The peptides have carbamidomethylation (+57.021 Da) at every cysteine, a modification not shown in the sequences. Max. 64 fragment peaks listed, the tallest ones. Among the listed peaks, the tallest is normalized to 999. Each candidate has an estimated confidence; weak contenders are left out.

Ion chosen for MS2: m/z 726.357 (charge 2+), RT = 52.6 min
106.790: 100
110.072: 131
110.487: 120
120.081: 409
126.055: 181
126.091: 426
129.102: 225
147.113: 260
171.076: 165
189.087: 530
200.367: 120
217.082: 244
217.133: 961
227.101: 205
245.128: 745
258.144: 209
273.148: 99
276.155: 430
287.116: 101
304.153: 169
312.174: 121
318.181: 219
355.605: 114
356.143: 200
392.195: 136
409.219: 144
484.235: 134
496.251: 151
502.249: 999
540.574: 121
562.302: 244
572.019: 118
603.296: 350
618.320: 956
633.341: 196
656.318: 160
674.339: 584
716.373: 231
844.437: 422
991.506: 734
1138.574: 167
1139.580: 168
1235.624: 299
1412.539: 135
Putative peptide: SEPFFK[Acetyl]ATPEEK
Posterior probability: 99%
Mods: acetylation on K6; Chemical formula: C67H98N14O22; Bonds covered: 9 of 11; Species: Homo sapiens; Cleavage: one end was not made by the enzyme
Assigned peaks: imm F at 120.081 | imm K(ac)-NH3 at 126.091 | y1-H2O at 129.102 | y1 at 147.113 | a2 at 189.087 | b2 at 217.082 | internal PF-CO at 217.133 | internal EP at 227.101 | internal PF at 245.128 | y2-H2O at 258.144 | y2 at 276.155 | internal FK[Acetyl] at 318.181 | internal PEE at 356.143 | internal PFF at 392.195 | y4-H2O at 484.235 | y8++ at 496.251 | y4 at 502.249 | internal PFFK[Acetyl] at 562.302 | y5 at 603.296 | y10++ at 618.320 | internal PFFK[Acetyl]A at 633.341 | y6-H2O at 656.318 | y6 at 674.339 | y7 at 844.437 | y8 at 991.506 | y9 at 1138.574 | y9 M+1 at 1139.580 | y10 at 1235.624

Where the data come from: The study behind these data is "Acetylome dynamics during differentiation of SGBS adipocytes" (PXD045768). Organism of origin: Homo sapiens. The sample: strain: SGBS; material: differentiating adipocytes (cells); treatment: adipogenic differentiation; extract: acetyl-lysine immunoaffinity enriched peptides. Protein cleavage by trypsin. Data acquired on Q Exactive HF.